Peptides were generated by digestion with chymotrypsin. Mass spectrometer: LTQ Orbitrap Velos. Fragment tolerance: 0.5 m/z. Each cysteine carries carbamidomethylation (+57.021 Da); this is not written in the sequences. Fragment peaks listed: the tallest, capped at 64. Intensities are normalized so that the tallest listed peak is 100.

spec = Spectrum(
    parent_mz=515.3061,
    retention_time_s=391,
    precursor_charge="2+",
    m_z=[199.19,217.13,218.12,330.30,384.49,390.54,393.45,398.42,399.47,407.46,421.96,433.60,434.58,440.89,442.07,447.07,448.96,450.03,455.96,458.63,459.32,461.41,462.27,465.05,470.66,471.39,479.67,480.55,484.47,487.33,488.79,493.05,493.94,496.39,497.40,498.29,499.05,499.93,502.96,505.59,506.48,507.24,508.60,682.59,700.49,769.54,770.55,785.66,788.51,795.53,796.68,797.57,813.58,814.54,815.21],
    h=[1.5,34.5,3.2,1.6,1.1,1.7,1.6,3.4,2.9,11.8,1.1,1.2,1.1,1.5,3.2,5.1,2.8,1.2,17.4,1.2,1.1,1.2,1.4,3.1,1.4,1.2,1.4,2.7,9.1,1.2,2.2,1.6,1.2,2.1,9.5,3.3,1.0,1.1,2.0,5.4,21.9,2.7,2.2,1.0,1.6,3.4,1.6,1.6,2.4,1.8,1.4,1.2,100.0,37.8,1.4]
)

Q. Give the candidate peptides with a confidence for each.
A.
1. IKRNSTIPT: 99%

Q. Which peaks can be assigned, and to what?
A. 217.13 is y(2), 788.51 is y(7), 398.42 is b(3), 813.58 is b(7), 407.46 is b(7)++, 455.96 is b(8)++, 484.47 is a(4), 506.48 is parent-H2O++, 814.54 is b(7) isotope

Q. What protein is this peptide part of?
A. Heat shock 70 kDa protein 1-like (HSPA1L, P34931), residues 416 to 424; it is shared, with other genes numbering 1.

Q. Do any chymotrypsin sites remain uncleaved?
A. No missed cleavages.

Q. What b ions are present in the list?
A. b3, b7 and b8.

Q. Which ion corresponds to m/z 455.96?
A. Ion b(8)++ is the peak at m/z 455.96: the first 8 residues (IKRNSTIP), charge 2+.